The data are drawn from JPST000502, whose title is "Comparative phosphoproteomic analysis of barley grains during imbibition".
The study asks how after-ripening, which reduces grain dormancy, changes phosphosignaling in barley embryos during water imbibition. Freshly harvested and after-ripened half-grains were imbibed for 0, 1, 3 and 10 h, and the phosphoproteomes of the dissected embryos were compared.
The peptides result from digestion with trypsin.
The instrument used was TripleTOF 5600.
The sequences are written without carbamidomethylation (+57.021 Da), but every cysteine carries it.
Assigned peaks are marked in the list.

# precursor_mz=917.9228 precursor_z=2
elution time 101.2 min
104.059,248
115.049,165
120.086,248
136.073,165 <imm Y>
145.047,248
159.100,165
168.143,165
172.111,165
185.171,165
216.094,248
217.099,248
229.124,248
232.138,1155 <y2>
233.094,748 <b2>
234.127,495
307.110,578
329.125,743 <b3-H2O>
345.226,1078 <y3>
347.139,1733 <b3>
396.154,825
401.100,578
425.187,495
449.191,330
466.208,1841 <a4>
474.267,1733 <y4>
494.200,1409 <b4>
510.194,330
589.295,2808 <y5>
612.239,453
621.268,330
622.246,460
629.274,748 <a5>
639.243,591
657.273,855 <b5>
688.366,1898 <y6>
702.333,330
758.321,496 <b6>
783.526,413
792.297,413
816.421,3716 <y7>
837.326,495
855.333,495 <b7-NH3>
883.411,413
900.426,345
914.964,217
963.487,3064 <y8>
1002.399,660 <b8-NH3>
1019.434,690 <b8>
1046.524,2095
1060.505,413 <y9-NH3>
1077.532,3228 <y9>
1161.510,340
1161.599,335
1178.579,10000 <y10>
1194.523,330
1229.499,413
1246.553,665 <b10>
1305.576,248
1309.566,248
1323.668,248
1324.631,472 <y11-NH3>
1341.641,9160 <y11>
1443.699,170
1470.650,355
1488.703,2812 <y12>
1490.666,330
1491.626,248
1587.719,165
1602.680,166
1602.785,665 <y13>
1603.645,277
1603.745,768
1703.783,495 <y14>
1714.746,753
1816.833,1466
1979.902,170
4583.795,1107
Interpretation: MTNFYTNFQVDEIGR (99%)
PTMs: none
Elemental formula: C81H119N21O26S
Monoisotopic mass: 1833.8356 Da
Error: -2.5 ppm
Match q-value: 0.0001
Order not fixed by the main ion series: G14-R15